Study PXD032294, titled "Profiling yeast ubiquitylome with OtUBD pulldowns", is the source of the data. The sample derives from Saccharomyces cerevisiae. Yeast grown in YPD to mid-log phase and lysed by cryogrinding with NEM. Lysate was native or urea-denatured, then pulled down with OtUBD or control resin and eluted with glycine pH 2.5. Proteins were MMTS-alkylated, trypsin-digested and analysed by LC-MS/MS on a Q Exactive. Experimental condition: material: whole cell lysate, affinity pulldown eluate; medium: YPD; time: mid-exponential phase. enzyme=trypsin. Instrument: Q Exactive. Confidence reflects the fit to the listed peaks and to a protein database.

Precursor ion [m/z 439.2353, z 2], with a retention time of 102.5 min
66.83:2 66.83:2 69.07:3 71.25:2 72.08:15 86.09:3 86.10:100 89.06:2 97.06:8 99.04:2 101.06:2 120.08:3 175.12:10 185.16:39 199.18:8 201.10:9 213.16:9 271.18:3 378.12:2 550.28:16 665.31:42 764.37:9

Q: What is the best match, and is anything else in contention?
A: IVDC[+45.9877]IIR
Reliability: 0.98

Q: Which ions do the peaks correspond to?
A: 175.12 -> y1; 550.28 -> y4; 665.31 -> y5; 764.37 -> y6; 213.16 -> b2; 271.18 -> y2-NH3; 185.16 -> a2; 72.08 -> imm V; 86.10 -> imm L/I